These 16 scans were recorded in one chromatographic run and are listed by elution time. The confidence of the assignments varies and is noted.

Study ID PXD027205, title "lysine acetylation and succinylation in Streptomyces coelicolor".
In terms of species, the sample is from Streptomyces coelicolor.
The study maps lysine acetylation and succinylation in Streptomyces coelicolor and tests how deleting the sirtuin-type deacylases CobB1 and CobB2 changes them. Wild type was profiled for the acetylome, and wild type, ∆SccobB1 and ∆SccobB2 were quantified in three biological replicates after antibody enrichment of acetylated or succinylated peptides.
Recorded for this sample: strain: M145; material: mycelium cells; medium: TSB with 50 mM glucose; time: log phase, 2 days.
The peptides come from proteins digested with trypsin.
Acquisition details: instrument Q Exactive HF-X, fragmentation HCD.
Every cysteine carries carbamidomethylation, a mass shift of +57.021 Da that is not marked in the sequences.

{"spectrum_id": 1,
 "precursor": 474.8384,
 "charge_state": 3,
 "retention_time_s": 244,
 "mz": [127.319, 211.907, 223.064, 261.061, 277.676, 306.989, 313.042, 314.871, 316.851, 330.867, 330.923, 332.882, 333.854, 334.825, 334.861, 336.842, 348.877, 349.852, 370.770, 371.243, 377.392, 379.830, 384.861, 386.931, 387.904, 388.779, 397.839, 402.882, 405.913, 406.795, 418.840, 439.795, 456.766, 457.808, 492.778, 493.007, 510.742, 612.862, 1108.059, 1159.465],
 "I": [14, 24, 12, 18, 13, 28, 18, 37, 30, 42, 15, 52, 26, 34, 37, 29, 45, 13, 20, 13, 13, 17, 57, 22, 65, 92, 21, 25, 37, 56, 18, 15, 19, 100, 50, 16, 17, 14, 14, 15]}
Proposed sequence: no reliable match

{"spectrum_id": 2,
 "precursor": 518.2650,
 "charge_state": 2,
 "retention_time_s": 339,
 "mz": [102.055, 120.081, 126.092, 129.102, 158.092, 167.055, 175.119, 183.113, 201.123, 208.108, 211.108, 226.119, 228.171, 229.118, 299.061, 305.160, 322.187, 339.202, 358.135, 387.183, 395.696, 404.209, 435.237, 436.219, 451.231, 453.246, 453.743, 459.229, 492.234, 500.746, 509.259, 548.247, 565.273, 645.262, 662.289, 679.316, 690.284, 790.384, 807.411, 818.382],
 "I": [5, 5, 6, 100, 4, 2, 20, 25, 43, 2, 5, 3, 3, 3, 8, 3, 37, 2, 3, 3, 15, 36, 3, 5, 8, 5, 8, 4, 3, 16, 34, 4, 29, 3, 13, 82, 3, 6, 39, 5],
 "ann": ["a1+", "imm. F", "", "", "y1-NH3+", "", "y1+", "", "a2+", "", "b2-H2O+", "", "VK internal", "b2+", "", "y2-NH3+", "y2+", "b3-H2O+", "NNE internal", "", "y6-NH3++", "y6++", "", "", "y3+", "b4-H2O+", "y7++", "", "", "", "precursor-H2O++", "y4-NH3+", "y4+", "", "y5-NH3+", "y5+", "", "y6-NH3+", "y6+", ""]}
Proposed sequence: EVKNNEFR - high, 99%

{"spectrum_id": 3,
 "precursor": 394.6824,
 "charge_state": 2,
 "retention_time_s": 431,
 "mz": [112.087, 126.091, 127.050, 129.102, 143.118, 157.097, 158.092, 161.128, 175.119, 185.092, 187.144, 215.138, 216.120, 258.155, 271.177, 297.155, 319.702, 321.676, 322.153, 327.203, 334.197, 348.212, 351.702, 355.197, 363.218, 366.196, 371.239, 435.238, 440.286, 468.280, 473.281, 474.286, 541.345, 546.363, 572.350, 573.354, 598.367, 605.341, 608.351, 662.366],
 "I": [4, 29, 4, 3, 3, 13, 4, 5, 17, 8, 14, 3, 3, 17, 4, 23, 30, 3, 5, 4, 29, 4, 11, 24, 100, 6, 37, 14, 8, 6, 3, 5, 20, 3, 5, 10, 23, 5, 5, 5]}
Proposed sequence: not identified

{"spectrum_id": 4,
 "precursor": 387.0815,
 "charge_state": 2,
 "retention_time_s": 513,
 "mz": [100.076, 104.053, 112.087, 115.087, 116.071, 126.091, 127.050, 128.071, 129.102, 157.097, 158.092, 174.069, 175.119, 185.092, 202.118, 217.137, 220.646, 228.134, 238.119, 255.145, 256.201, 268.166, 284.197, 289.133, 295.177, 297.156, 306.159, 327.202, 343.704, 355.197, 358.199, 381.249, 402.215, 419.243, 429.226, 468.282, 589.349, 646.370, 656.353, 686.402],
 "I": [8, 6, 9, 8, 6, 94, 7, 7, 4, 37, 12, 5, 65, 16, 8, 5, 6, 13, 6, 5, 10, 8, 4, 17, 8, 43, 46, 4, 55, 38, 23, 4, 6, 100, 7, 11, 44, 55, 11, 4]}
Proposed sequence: no reliable match

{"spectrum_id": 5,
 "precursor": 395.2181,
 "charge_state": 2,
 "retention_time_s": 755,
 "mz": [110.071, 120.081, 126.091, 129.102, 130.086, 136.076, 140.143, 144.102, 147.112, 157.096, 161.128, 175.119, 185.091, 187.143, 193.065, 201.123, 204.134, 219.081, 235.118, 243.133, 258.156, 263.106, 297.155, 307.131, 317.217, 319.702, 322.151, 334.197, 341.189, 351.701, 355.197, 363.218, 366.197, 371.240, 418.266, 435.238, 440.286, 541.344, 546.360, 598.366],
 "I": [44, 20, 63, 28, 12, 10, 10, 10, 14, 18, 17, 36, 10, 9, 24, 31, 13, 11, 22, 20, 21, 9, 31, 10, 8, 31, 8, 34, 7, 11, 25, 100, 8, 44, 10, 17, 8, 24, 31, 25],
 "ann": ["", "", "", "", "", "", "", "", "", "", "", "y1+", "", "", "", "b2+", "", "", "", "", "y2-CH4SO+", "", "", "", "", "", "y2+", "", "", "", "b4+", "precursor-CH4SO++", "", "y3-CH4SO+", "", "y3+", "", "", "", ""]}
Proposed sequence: ISGPLM(ox)R - very low, 35%

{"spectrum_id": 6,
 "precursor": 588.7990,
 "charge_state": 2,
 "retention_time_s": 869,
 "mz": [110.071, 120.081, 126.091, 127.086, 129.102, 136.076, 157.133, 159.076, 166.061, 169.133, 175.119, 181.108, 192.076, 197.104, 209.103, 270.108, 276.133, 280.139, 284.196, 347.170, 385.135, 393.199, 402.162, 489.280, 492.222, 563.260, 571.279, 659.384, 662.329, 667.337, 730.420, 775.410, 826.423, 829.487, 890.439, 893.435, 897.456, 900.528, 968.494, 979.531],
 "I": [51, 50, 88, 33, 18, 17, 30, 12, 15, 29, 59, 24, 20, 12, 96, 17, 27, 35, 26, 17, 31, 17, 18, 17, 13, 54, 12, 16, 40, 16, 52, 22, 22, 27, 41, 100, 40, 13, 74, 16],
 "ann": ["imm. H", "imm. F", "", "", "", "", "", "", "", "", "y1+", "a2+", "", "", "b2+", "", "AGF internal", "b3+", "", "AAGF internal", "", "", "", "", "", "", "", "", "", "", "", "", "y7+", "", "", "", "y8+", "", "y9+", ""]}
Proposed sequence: AHAAGFSVFNR - fairly high, 85%

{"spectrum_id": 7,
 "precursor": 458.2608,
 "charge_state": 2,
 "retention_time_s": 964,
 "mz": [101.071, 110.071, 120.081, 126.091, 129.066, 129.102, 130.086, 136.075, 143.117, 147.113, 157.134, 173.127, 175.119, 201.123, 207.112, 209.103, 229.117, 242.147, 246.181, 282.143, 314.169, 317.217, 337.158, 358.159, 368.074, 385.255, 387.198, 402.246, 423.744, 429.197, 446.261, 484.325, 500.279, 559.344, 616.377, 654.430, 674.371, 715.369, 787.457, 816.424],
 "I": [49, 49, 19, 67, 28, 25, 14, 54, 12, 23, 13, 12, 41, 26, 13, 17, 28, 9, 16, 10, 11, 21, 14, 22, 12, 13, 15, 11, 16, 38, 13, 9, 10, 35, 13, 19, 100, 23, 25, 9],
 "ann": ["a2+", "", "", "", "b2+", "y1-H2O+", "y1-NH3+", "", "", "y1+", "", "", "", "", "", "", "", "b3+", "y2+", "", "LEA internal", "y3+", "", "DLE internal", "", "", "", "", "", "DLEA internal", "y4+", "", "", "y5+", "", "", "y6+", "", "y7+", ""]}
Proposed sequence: GAIDLEAVK - high, 99%

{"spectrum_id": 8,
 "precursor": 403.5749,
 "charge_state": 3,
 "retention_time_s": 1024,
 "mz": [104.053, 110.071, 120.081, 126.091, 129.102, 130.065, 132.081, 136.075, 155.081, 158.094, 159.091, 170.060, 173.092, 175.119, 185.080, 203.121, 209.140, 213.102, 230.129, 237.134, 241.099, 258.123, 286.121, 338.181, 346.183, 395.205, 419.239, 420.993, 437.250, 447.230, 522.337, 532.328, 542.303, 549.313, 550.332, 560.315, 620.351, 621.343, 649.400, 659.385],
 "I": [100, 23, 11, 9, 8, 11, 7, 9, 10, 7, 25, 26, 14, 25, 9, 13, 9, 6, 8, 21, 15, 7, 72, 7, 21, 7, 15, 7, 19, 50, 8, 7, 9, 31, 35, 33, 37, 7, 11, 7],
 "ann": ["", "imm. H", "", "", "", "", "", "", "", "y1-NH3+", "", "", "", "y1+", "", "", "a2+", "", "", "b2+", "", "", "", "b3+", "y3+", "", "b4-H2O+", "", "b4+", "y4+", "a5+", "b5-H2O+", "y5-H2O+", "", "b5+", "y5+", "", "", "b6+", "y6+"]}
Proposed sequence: HVTVLVLTGNR - high, 99%

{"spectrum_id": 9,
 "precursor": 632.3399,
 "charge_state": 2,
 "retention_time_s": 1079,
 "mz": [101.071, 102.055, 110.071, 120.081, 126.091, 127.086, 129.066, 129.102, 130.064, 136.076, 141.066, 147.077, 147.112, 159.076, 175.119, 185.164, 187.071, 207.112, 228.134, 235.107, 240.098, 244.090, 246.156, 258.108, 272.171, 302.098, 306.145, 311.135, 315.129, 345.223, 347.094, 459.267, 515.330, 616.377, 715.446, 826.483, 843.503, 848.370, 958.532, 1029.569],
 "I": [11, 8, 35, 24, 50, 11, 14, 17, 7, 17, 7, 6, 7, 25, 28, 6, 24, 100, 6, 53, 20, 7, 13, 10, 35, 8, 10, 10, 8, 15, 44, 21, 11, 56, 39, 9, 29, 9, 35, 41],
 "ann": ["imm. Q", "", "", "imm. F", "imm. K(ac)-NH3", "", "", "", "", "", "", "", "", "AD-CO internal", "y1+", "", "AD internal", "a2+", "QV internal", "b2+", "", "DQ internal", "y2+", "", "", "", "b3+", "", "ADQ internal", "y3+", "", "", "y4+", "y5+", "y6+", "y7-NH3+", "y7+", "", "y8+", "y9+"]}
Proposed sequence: SFADQVTK(ac)VAR - high, 99%

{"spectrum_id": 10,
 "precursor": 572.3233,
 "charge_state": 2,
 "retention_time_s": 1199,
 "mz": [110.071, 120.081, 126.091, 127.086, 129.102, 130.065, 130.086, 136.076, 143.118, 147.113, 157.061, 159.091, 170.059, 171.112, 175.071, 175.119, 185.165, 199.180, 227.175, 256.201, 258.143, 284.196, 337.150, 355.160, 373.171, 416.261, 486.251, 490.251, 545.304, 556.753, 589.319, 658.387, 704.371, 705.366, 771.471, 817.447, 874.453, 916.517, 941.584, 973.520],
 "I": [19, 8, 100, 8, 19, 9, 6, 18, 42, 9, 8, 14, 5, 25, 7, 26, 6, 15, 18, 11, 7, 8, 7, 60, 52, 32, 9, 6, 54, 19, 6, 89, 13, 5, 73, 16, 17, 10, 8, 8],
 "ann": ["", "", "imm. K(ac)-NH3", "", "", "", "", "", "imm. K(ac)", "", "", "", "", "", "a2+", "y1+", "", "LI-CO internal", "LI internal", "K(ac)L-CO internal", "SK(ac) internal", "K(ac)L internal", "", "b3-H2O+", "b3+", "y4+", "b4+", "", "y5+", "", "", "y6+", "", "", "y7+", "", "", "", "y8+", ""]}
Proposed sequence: DSK(ac)LIEGAIR - fairly high, 95%

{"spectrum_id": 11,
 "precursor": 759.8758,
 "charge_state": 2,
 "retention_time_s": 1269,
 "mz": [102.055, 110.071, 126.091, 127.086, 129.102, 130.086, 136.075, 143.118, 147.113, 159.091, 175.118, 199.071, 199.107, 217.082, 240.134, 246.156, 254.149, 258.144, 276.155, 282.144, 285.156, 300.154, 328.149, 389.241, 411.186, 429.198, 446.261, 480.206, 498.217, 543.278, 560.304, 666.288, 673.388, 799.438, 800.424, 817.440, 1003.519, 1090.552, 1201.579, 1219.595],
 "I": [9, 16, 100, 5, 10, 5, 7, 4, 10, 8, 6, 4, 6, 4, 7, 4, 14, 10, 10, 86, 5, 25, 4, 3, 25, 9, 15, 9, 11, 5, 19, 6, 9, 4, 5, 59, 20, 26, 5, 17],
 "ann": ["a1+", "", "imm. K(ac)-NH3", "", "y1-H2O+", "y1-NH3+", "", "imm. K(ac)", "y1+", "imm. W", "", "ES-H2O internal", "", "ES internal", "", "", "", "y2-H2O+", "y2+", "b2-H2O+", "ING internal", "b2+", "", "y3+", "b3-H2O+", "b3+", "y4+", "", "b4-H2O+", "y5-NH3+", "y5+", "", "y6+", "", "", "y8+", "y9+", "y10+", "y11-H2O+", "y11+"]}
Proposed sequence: EK(ac)ESWGSINGLEK - high, 99%

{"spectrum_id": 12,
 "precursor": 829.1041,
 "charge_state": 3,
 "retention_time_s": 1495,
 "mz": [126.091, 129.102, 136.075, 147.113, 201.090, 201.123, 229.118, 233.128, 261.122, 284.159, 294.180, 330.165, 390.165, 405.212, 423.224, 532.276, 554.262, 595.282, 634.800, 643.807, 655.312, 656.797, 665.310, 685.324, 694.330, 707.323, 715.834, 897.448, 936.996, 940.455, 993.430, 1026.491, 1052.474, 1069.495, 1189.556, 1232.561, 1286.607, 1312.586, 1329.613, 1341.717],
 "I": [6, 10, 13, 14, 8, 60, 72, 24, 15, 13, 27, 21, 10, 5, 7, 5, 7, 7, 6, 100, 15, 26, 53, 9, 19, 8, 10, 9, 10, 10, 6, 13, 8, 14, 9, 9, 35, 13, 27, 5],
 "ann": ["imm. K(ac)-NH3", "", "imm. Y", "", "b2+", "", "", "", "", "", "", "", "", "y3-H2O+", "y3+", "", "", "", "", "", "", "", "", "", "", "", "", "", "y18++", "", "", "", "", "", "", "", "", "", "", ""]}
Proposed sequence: AELEGIPTYKPGKPAAADGPVAYK(ac) - very low, 20%; or AELEGIPTYK(ac)PGKPAAADGPVAYK - very low, 10%
The fragments leave the site open.

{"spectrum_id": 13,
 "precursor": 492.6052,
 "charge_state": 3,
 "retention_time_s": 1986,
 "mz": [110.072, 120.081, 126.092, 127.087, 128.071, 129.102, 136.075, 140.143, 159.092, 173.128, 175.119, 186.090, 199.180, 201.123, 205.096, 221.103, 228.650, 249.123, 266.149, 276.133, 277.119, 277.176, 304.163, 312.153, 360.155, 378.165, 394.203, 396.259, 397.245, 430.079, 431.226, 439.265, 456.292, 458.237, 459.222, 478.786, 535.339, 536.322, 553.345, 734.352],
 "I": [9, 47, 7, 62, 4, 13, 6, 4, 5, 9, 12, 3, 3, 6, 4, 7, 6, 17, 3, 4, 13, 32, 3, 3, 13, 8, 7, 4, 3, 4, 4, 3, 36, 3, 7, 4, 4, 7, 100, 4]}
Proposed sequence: not identified

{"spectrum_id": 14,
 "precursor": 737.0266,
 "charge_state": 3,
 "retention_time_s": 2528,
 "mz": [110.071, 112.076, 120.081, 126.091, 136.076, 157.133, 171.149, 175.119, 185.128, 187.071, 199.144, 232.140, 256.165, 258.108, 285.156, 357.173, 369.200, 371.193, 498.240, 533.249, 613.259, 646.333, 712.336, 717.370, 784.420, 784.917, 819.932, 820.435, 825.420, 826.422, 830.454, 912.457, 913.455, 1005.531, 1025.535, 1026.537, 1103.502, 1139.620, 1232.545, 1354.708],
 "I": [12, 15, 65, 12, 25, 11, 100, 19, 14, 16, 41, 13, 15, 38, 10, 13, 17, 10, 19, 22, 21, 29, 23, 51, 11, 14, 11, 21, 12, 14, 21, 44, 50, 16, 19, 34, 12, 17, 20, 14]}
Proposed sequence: unassigned

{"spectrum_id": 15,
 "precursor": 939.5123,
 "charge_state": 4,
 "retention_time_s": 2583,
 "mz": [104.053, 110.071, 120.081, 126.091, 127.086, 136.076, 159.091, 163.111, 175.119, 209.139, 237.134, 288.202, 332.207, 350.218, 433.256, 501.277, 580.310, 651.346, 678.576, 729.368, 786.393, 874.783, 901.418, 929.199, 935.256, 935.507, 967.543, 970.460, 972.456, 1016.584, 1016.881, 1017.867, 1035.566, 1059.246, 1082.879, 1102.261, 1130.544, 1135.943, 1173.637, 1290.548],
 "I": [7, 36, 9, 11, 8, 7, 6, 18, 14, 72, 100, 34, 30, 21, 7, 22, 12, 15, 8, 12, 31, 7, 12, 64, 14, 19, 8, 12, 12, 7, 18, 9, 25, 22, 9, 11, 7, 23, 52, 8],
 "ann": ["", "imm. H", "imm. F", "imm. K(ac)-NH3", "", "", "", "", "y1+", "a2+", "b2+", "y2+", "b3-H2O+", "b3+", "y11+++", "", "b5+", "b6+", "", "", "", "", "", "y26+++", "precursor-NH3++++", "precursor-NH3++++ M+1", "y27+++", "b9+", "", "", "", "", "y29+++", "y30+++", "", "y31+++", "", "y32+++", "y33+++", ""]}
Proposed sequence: HVLTEAGFDPNLVALAAERPGEGIAK(ac)TLATRPEIR - fairly high, 90%

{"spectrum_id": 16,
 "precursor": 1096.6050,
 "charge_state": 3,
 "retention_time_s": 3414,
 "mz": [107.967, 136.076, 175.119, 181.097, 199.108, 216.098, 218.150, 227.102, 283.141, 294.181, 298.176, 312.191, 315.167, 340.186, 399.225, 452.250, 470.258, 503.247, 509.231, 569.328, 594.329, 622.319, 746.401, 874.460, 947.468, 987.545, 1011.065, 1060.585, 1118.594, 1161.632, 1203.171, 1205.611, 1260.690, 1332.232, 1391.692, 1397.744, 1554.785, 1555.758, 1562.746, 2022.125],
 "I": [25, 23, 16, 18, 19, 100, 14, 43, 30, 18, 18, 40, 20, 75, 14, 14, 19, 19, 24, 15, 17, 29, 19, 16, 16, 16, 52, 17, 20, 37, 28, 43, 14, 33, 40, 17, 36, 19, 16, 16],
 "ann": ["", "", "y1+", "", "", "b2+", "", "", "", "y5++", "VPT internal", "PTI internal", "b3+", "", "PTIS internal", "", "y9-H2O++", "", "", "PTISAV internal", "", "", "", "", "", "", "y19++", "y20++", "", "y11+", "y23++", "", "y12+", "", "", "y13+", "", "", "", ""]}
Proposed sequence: TNVPTISAVGDLVPTLQLAHVGFAEGILVAER - fairly high, 90%